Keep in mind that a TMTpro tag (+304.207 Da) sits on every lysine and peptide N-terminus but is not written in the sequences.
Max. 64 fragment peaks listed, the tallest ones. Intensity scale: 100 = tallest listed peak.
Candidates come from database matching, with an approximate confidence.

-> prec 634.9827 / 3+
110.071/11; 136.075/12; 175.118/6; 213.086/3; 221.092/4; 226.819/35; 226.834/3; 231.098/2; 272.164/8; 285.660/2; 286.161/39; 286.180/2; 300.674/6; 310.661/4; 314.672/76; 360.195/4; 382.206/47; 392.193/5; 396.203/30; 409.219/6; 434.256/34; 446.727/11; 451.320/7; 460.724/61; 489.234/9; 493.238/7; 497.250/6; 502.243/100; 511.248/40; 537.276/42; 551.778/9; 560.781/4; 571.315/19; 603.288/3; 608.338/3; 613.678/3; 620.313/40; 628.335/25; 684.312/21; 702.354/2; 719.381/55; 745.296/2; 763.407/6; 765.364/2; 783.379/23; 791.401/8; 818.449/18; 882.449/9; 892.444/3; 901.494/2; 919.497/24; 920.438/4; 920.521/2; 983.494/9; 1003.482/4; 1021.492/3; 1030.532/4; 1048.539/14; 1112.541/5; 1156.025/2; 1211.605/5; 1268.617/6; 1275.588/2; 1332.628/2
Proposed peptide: EHGYETVVM[Oxidation]GASFR - 0.99
Formula: C77[13C]7H128N20[15N]2O26S; Calculated monoisotopic mass: 1901.9266 Da; Explained intensity: 82%; Residues whose order the peaks leave open: G10-A11, S12-F13
Assigned peaks:
110.071 immonium H
136.075 immonium Y
175.118 y1
213.086 internal-ET-H2O
221.092 internal-GY
231.098 internal-ET
286.161 b2++
314.672 b3++
360.195 y7-CH4SO++
392.193 y7++
396.203 b4++
409.219 y3
434.256 b1
460.724 b5++
502.243 b6-H2O++
511.248 b6++
537.276 y5
551.778 b7-H2O++
560.781 b7++
571.315 b2
620.313 y6-CH4SO
628.335 b3
684.312 y6
719.381 y7-CH4SO
763.407 a4
765.364 y7-H2O
783.379 y7
791.401 b4
818.449 y8-CH4SO
882.449 y8
892.444 a5
919.497 y9-CH4SO
920.438 b5
983.494 y9
1003.482 b6-H2O
1021.492 b6
1048.539 y10-CH4SO
1112.541 y10
1211.605 y11-CH4SO
1268.617 y12-CH4SO
1332.628 y12

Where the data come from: The protease used was trypsin. Data acquired on Orbitrap Fusion Lumos.